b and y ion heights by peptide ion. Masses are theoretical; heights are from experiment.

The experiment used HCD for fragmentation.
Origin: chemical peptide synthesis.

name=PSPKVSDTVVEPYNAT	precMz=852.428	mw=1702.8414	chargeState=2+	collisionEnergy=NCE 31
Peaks
120.066/160 <y1>
185.092/120 <b2>
191.103/40 <y2>
305.146/110 <y3>
410.240/100 <b4>
456.245/90 <b9^2+>
468.209/70 <y4>
505.779/60 <b10^2+>
509.308/210 <b5>
565.262/980 <y5>
570.301/110 <b11^2+>
596.340/50 <b6>
618.827/90 <b12^2+>
694.304/170 <y6>
711.367/80 <b7>
757.380/70 <b14^2+>
792.899/150 <b15^2+>
812.415/160 <b8>
911.483/380 <b9>
1010.552/410 <b10>
1139.594/1000 <b11>
1399.710/110 <b13>
END

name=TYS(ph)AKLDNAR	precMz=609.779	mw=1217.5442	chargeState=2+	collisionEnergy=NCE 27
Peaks
175.119/120 <y1>
246.156/50 <y2>
265.118/360 <b2>
316.128/50 <b5^2+>
358.706/80 <y6^2+>
360.199/470 <y3>
394.225/160 <y7^2+>
432.117/130 <b3>
475.226/380 <y4>
477.724/610 <y8^2+>
559.255/60 <y9^2+>
588.310/1000 <y5>
631.249/30 <b5>
716.405/510 <y6>
744.333/40 <b6>
787.442/820 <y7>
859.360/70 <b7>
954.440/150 <y8>
1044.440/20 <b9>
END

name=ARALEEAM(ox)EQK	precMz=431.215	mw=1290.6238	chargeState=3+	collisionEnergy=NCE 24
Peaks
147.113/160 <y1>
206.637/10 <b4^2+>
228.146/60 <b2>
271.158/150 <b5^2+>
275.171/90 <y2>
276.128/100 <y4^2+>
299.183/240 <b3>
311.647/210 <y5^2+>
335.680/120 <b6^2+>
371.198/80 <b7^2+>
376.168/20 <y6^2+>
404.214/290 <y3>
412.267/1000 <b4>
444.716/60 <b8^2+>
509.237/30 <b9^2+>
541.309/820 <b5>
551.249/710 <y4>
622.286/690 <y5>
670.352/650 <b6>
741.389/210 <b7>
751.329/390 <y6>
880.372/40 <y7>
888.424/40 <b8>
1017.467/30 <b9>
END